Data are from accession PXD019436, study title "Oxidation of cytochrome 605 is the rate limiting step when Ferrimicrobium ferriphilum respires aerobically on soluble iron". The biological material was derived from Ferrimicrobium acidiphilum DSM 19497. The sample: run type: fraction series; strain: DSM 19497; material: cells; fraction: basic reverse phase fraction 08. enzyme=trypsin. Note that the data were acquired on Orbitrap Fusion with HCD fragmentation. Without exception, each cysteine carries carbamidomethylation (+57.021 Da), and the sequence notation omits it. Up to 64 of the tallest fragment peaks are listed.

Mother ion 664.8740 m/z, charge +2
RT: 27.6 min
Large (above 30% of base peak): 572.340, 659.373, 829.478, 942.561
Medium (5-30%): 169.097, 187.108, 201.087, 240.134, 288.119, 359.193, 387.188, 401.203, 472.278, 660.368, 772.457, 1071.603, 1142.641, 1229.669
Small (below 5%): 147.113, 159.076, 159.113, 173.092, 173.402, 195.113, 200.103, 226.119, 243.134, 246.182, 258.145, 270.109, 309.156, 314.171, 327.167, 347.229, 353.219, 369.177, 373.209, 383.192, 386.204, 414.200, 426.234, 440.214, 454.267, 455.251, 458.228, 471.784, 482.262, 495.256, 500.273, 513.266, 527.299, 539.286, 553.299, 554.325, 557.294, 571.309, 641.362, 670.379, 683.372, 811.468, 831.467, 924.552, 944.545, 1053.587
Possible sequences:
- VSAQ(+0.98)LGLSPQTVK, 0.99
Elemental formula: C58H101N15O20
Error: -1.0 ppm
From protein: Uncharacterized protein (FEAC_24890, A0A0D8FRP0)
Residues: 191-203
Order taken from the database: P9-Q10
Interpreted peaks: {"y8": 829.48, "y9": 942.56, "y6": 659.37, "y5": 572.34, "y7": 772.46, "b3-H2O": 240.13, "y10": 1071.60, "internal SAQ(+0.98)": 288.12, "y11": 1142.64, "b4": 387.19, "internal SAQ(+0.98)L": 401.20, "internal AQ(+0.98)": 201.09, "y12": 1229.67, "b2-H2O": 169.10, "b2": 187.11, "a5": 472.28, "a4": 359.19, "y3": 347.23, "internal SA": 159.08, "b3": 258.15, "a2": 159.11, "internal AQ(+0.98)L": 314.17, "b5": 500.27, "b5-H2O": 482.26, "y1": 147.11, "b4-H2O": 369.18, "y8-H2O": 811.47, "y10-H2O": 1053.59, "internal Q(+0.98)L": 243.13, "y5-H2O": 554.33, "b6": 557.29, "internal AQ(+0.98)-CO": 173.09, "y2": 246.18, "internal PQT": 327.17, "b6-H2O": 539.29, "y6-H2O": 641.36, "internal PQT-H2O": 309.16, "internal SAQ(+0.98)-H2O": 270.11, "y9-H2O": 924.55, "y9²⁺": 471.78, "internal LSPQ": 426.23, "y10-H2O²⁺": 527.30, "internal PQ": 226.12, "internal SPQT": 414.20, "b7": 670.38}